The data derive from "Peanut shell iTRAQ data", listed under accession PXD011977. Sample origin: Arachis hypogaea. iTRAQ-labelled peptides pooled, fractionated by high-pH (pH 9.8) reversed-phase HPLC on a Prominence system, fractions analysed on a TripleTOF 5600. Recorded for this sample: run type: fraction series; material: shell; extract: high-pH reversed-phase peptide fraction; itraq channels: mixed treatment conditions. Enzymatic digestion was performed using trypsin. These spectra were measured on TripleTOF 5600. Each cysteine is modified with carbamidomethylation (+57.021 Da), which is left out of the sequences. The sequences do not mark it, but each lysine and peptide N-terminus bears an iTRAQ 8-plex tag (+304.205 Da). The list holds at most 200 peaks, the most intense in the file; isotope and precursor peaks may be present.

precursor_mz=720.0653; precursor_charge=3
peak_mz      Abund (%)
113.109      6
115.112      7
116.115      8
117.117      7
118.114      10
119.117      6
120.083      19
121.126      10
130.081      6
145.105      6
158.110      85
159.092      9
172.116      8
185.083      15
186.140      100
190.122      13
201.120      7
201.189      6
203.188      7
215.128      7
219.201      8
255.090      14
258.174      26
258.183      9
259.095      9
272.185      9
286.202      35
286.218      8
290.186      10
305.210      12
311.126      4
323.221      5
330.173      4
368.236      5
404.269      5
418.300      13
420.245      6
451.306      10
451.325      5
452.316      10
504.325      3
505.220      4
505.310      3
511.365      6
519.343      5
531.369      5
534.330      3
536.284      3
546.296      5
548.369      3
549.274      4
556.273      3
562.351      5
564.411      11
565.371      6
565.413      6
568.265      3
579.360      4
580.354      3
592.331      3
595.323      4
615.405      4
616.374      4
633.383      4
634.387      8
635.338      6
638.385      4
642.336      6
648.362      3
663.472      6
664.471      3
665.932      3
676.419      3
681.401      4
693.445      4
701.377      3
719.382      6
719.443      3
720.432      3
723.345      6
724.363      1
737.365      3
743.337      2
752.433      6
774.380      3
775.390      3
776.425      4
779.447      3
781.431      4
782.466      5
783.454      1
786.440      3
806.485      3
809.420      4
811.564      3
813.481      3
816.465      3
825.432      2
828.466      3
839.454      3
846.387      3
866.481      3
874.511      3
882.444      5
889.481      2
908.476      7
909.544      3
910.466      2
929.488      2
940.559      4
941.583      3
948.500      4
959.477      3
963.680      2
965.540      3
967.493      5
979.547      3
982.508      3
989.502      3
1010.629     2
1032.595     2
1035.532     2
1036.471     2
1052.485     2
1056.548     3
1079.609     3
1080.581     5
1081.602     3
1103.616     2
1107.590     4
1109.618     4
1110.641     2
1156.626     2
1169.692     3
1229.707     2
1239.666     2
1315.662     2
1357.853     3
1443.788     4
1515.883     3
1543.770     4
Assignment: N[+0.9840]FLETGLIVGGWDK
Confidence: speculative
Measured neutral mass: 2157.174 Da
Peak labels:
451.325 y1 +K
752.433 y3 +WD
866.481 y5 +GG
965.540 y6 +V
420.245 b1 +N[+0.9840]
809.420 b4 +FLE
967.493 b6 +TG
1080.581 b7 +L
948.500 y6-NH3
1079.609 p²⁺
159.092 W immonium
113.109 tag reporter
115.112 tag reporter
116.115 tag reporter
117.117 tag reporter
118.114 tag reporter
119.117 tag reporter